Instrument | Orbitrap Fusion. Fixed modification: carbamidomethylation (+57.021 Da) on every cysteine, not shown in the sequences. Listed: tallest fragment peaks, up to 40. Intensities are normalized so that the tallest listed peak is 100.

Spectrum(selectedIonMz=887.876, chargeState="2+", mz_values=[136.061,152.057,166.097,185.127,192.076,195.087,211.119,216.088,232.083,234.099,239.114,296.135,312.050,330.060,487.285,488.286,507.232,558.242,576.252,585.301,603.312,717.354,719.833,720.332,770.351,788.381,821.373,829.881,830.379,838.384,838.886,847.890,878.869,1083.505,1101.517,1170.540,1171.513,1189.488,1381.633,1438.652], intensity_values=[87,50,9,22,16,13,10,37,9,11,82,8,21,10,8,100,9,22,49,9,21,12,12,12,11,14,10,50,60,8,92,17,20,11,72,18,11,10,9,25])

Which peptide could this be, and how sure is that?
HTGPNS(+79.97)PDTANDGFVR(+10.01)
Reliability: confident, 99%

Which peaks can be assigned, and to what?
m/z 185.127: y1
m/z 211.119: a2
m/z 239.114: b2
m/z 296.135: b3
m/z 488.286: y4
m/z 507.232: b5
m/z 576.252: b6-H3PO4
m/z 585.301: y5-H2O
m/z 603.312: y5
m/z 717.354: y6
m/z 719.833: y14-H3PO4++
m/z 720.332: y14-H3PO4++ iso1
m/z 838.886: parent-H3PO4++
m/z 878.869: parent-H2O++
m/z 1083.505: y10-H2O
m/z 1101.517: y10
m/z 1170.540: y11-H3PO4
m/z 1189.488: b12-H3PO4
m/z 1381.633: y13-H3PO4
m/z 1438.652: y14-H3PO4